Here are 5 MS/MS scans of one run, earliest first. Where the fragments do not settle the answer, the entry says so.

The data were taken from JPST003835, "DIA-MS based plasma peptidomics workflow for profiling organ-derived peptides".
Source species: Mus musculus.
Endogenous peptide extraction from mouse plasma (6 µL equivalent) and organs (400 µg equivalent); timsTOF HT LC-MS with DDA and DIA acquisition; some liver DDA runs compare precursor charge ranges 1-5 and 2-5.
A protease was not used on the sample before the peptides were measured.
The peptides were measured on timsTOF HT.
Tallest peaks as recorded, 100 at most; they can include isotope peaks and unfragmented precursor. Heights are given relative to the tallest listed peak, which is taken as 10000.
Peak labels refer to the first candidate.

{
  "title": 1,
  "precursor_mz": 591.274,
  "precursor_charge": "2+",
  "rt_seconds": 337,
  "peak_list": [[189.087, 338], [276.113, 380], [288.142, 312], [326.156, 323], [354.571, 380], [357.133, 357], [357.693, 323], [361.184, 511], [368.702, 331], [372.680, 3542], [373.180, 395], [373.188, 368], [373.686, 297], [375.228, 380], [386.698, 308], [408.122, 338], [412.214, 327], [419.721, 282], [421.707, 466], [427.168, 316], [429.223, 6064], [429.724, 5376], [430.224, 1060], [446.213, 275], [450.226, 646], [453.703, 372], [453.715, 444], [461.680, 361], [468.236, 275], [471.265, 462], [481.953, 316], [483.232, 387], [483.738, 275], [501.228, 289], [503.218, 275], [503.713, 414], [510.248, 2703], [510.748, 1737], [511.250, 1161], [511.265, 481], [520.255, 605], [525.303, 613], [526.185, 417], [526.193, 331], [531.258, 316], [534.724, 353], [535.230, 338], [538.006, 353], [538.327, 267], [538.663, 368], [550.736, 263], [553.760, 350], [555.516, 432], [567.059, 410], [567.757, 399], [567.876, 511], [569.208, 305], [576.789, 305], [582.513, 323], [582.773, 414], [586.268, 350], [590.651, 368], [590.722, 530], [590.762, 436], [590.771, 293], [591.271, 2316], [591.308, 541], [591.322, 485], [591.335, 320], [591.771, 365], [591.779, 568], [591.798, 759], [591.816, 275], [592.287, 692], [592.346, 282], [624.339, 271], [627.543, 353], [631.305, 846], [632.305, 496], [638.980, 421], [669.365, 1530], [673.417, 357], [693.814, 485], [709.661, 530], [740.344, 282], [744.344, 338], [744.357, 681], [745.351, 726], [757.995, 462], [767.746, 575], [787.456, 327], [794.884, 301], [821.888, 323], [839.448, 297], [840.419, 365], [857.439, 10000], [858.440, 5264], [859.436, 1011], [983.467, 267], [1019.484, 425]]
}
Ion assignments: -
Peptide: unidentified
Observed mass: 1180.533 Da

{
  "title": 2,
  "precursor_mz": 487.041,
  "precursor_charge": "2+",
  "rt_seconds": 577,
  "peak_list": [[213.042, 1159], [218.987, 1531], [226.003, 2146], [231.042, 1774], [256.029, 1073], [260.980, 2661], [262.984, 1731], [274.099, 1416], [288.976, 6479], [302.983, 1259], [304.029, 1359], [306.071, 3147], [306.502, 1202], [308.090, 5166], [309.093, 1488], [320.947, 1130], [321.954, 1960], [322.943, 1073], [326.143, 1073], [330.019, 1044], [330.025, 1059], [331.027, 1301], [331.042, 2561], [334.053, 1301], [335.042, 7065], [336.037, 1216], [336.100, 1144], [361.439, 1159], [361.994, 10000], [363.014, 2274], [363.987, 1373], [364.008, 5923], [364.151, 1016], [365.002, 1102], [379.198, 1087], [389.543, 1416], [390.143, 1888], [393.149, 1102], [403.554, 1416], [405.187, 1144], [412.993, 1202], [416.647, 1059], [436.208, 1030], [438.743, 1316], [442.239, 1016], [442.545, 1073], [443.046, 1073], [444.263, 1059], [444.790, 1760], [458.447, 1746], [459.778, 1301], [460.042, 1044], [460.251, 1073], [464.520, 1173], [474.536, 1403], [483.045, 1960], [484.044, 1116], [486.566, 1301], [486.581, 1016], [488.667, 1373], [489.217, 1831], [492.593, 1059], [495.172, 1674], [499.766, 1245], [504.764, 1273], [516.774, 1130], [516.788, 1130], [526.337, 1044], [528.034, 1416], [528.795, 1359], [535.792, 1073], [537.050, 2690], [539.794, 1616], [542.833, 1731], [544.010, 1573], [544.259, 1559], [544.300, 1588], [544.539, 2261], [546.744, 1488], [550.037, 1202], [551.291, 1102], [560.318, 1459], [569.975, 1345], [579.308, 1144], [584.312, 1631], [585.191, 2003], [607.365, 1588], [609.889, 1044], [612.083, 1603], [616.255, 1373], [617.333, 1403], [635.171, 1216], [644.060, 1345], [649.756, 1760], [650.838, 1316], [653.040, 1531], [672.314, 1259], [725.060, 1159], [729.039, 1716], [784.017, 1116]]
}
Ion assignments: -
Peptide: not identified
Observed mass: 972.067 Da

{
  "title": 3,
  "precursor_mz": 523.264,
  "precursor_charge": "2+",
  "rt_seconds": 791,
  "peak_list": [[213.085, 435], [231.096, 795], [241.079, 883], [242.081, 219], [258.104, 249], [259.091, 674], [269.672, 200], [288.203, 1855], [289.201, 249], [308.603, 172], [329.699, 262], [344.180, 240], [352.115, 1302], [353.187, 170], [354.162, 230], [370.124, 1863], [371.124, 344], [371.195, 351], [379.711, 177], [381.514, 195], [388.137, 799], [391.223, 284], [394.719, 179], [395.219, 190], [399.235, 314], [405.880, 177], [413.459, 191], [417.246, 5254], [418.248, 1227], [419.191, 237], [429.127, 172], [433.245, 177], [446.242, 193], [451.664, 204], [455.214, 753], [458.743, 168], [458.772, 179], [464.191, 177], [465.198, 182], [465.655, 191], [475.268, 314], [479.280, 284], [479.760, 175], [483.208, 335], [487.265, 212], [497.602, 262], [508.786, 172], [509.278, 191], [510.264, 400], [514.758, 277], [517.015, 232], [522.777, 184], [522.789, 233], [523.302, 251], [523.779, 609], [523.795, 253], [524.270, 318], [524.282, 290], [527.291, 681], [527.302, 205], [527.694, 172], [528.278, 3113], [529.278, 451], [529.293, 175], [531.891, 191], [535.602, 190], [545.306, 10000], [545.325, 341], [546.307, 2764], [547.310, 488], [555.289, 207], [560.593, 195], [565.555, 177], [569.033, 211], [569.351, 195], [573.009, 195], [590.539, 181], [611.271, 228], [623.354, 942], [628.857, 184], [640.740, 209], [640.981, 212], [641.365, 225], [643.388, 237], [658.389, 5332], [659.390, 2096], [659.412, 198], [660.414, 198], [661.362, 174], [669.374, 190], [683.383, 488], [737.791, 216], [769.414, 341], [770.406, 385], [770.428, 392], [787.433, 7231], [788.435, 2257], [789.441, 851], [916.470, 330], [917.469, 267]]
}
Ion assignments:
  288.203 y2+
  417.246 y3+
  545.306 y4+
  658.389 y5+
  329.699 y5++
  787.433 y6+
  916.470 y7+
  458.743 y7++
  259.091 b2+
  388.137 b3+
  399.235 y3-H2O+
  527.291 y4-H2O+
  528.278 y4-NH3+
  641.365 y5-NH3+
  769.414 y6-H2O+
  770.406 y6-NH3+
  241.079 b2-H2O+
  370.124 b3-H2O+
  483.208 b4-H2O+
  611.271 b5-H2O+
  231.096 a2+
  514.758 parent-NH3++
  371.195 internal-ELQ
  242.081 b2-H2O+ isotope
  371.124 b3-H2O+ isotope
  418.248 y3+ isotope
  529.278 y4-NH3+ isotope
  546.307 y4+ isotope
  547.310 y4+ 2nd isotope
  659.390 y5+ isotope
  788.435 y6+ isotope
  789.441 y6+ 2nd isotope
  917.469 y7+ isotope
Peptide: EEELQEIR 45% or EEELQELR 45%
Mass alone cannot separate the I and L versions.
Observed mass: 1044.513 Da

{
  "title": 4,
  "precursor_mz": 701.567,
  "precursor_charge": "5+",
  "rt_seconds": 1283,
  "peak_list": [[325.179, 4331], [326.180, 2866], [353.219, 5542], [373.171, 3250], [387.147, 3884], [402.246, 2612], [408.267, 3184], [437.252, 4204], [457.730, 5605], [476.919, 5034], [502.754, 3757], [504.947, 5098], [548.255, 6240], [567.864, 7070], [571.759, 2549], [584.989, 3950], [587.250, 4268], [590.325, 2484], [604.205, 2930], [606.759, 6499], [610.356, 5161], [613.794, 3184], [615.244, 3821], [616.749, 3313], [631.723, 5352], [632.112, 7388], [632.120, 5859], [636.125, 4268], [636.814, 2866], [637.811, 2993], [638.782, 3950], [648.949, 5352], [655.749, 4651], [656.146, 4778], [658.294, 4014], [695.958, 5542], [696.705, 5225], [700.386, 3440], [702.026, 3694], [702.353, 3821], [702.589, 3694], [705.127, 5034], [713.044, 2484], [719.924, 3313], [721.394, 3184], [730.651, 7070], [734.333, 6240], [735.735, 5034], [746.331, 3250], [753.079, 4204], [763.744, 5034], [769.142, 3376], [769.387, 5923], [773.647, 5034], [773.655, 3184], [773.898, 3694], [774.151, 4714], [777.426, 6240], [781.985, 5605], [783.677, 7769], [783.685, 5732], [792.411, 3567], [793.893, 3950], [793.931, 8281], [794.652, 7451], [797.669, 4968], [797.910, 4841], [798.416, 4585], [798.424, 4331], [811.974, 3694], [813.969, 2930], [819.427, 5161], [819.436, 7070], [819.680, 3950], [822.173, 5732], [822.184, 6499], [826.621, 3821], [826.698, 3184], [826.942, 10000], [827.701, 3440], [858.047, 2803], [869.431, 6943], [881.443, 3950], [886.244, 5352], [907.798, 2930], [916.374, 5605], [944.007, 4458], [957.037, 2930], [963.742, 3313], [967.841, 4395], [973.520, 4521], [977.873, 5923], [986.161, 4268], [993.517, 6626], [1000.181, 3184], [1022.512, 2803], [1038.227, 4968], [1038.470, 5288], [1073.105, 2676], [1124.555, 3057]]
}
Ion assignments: -
Peptide: no confident match
Observed mass: 3502.799 Da

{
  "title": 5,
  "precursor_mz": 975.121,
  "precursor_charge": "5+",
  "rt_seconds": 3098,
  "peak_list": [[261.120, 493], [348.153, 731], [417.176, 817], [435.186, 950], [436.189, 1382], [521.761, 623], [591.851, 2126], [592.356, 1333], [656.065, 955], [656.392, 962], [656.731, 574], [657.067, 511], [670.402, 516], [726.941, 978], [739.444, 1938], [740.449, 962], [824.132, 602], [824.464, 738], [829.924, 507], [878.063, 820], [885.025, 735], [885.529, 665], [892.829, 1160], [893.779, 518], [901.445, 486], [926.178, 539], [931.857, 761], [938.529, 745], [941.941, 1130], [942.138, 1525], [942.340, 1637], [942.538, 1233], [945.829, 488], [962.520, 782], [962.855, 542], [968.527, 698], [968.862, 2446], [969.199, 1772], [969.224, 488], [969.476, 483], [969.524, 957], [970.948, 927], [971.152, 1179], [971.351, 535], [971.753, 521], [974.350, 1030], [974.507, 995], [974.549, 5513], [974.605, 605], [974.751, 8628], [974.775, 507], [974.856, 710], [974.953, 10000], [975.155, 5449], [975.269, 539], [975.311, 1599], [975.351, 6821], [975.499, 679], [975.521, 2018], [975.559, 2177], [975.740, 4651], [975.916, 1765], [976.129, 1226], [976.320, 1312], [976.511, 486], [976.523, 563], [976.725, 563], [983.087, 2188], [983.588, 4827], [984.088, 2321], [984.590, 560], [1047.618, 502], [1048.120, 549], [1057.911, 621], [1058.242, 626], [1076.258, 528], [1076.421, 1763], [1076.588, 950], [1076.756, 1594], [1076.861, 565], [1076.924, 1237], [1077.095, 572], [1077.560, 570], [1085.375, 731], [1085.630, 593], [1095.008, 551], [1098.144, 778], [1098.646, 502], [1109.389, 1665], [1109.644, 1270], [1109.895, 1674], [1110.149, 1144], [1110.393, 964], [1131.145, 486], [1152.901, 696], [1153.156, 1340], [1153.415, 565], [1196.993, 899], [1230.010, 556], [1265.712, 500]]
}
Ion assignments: -
Peptide: no confident match
Observed mass: 4870.569 Da